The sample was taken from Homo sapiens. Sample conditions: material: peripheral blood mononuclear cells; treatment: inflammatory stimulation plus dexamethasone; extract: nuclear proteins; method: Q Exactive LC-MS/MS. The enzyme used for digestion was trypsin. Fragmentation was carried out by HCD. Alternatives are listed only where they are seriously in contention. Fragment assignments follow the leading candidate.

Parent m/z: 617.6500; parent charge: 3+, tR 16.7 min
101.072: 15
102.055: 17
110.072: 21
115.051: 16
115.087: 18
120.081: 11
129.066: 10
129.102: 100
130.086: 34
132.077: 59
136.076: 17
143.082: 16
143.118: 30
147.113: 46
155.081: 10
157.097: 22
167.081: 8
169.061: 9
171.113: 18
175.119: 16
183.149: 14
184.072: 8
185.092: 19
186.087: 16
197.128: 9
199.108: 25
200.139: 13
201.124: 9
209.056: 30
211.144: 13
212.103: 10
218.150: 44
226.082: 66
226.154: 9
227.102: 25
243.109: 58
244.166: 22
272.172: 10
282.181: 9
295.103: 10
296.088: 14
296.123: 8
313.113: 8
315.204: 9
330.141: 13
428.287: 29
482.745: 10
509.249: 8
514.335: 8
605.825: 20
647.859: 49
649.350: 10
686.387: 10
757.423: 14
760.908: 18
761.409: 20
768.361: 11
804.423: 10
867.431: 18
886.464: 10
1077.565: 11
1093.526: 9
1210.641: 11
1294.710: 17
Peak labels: 101.072 [imm Q], 102.055 [imm E], 129.102 [y1-H2O], 130.086 [y1-NH3], 147.113 [y1], 200.139 [y2-H2O], 201.124 [y2-NH3], 218.150 [y2], 226.082 [b2-NH3], 243.109 [b2], 282.181 [int PLA], 313.113 [b3-NH3], 330.141 [b3], 428.287 [y4], 647.859 [y13^2], 760.908 [y15^2], 761.409 [y15^2 isotope], 804.423 [y16^2], 1294.710 [y13]
Likeliest peptide: NQSPEPSSGPRGEVPLAK isolated at M+1 [strong]
Formula: C78H128N24O28 | Calculated mass: 1848.9330 Da | Cleavages seen: 6 of 17 | Protein: Raftlin (RFTN1, Q14699) | Taxon: Homo sapiens | Observed mass: 1849.928 Da (M+1 peak)